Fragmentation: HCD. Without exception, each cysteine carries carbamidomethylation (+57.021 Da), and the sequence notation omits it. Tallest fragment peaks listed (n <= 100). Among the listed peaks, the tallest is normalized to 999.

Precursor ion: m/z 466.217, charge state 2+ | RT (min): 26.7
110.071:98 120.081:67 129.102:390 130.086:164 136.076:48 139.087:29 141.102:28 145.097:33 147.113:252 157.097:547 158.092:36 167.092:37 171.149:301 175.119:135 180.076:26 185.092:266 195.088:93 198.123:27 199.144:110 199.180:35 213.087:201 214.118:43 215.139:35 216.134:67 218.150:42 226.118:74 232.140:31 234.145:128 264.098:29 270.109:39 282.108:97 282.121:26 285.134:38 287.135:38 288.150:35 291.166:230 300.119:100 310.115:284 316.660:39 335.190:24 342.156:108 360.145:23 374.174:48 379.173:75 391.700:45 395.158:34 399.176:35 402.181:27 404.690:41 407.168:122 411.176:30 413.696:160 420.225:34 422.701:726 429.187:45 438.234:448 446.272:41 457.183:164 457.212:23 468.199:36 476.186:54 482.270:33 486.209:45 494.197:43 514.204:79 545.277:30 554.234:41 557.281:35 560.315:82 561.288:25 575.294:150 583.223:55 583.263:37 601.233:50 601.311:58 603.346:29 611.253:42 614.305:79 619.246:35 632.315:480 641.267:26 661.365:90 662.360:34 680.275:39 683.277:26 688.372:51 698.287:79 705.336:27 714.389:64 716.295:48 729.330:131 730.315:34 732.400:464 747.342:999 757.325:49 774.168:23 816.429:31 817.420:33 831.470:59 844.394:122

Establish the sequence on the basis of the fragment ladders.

For the precursor at m/z 466.217 in charge state 2+, the neutral mass is 930.419 Da.

Here is the y series, read from the C-terminus and starting from water plus a proton (19.018):
y1 147.113: +128.095 = K
y2 234.145: +87.032 = S
y3 291.166: +57.021 = G
y4 438.234: +147.068 = F
y5 575.294: +137.060 = H
y6 632.315: +57.021 = G
y7 747.342: +115.027 = D
y8 844.394: +97.052 = P
MH+ exceeds the last y ion by 87.03, corresponding to S

Stepping through the b ions from the N-terminus, beginning from a proton (1.007):
b2 185.092: +184.085 = possibly P + S (order not shown)
b3 300.119: +115.027 = D
b5 494.197: +194.078 = possibly G + H (order not shown)
b6 641.267: +147.070 = F
b7 698.287: +57.020 = G
Beyond the last b ion, up to the whole peptide (MH+, less water): 215.13 = possibly K + S (order not shown)

matched_peptide = SPDGHFGSK; calculated_mass = 930.420 Da.

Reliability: 0.99
Ion assignments: 747.342 y7, 422.701 y8++, 157.097 a2, 632.315 y6, 438.234 y4, 129.102 y1-H2O, 310.115 internal DGH, 185.092 b2, 147.113 y1, 291.166 y3, 213.087 internal PD, 457.183 internal DGHF, 130.086 y1-NH3, 413.696 y8-H2O++, 575.294 y5, 729.330 y7-H2O, 234.145 y2, 407.168 internal PDGH, 844.394 y8, 342.156 internal GHF, 300.119 b3, 110.071 immonium H, 282.108 b3-H2O, 195.088 internal GH, 614.305 y6-H2O, 698.287 b7, 216.134 y2-H2O, 120.081 immonium F, 476.186 b5-H2O, 374.174 y7++, 429.187 internal HFGS, 494.197 b5, 611.253 internal PDGHFG, 554.234 internal PDGHF, 270.109 internal PDG, 680.275 b7-H2O, 316.660 y6++, 285.134 internal HF, 167.092 internal GH-CO, 288.150 y5++, 557.281 y5-H2O, 399.176 internal GHFG, 420.225 y4-H2O, 730.315 y7-NH3, 641.267 b6, 457.212 precursor-H2O++